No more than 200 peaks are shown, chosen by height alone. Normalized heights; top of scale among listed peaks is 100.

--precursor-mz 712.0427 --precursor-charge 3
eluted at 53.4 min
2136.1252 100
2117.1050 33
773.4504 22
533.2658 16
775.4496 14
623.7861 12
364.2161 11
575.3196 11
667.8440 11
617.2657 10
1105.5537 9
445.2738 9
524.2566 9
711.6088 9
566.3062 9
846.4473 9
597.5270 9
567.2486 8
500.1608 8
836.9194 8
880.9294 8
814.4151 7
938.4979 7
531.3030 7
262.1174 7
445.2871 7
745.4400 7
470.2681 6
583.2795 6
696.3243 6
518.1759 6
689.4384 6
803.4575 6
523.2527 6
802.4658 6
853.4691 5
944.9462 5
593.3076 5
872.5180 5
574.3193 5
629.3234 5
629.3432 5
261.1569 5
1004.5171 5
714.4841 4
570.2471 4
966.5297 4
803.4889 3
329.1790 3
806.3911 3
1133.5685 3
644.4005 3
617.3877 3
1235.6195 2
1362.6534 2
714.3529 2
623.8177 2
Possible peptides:
#1 RIFNLTGSDEEVAKEAINK | 99%
Precursor mass error: -0.2 ppm
Explained intensity: 20%
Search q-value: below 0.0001
Protein match: NADP-dependent alcohol dehydrogenase (SAMN05444388_10952, A0A1M5RZC6)
Fragment matches: 773.4504 y7 | 364.2161 b6-H2O^2+ | 445.2738 y4 | 836.9194 b15-NH3^2+ | 880.9294 b16^2+ | 531.3030 b4 | 745.4400 b6 | 802.4658 b7 | 872.5180 y8 | 574.3193 y5 | 261.1569 y2 | 1004.5171 b9 | 1133.5685 b10 | 644.4005 b5

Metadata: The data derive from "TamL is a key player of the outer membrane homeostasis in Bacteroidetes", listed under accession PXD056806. The sample is from Flavobacterium johnsoniae. Sample details: medium: CYE medium. The peptides come from proteins digested with trypsin. Note that the instrument was timsTOF Pro.